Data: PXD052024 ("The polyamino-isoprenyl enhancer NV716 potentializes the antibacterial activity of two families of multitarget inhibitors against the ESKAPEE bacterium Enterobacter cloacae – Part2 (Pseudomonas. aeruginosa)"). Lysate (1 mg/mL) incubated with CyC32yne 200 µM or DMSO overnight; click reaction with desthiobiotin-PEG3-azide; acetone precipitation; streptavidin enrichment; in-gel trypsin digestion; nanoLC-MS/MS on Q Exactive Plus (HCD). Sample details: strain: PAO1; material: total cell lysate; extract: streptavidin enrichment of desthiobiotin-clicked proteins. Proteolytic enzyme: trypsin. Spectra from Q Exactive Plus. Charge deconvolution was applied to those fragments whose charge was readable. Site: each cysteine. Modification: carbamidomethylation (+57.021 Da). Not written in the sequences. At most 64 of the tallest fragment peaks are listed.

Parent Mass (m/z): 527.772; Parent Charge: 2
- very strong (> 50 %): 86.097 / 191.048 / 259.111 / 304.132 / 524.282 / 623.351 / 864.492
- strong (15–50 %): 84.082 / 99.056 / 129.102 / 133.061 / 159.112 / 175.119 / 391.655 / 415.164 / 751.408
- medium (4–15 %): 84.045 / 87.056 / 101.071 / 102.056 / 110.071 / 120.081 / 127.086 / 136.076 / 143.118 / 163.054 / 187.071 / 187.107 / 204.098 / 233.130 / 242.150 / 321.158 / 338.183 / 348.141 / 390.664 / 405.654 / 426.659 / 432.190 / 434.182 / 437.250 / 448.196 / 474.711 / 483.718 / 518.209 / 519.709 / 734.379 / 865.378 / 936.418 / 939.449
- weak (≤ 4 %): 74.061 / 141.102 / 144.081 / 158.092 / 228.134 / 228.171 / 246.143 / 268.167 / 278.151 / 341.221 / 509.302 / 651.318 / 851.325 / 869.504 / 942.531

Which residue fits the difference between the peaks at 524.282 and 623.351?
A difference of 99.069 is observed; it matches valine (V), residue mass 99.068.

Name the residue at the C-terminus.
R, arginine.

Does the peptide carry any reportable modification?
Yes, it carries carbamylation on the N-terminus and oxidation on M1.

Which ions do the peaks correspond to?
| m/z | ion |
|---|---|
| 175.119 | y1 |
| 338.183 | y2 |
| 437.250 | y3 |
| 524.282 | y4 |
| 623.351 | y5 |
| 751.408 | y6 |
| 864.492 | y7 |
| 191.048 | b1 |
| 304.132 | b2 |
| 432.190 | b3 |
| 158.092 | y1-NH3 |
| 321.158 | y2-NH3 |
| 734.379 | y6-NH3 |
| 415.164 | b3-NH3 |
| 163.054 | a1 |
| 159.112 | VS-CO internal |
| 187.107 | VS internal |
| 228.134 | QV internal |
| 242.150 | LQ internal |
| 84.045 | Q-NH3 immonium |
| 86.097 | L/I immonium |
| 101.071 | Q immonium |
| 136.076 | Y immonium |

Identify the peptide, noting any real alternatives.
[Carbamyl]-M[Oxidation]LQVSVYR
Estimated confidence: fairly high, 90%

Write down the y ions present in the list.
y1, y2, y3, y4, y5, y6 and y7.

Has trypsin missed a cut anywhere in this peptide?
Zero missed sites.

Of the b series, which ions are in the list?
b1, b2 and b3.

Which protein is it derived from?
Succinate dehydrogenase iron-sulfur subunit (sdhB, A0A069Q082), residues 1 to 8 (not unique: other genes encoding it, 1).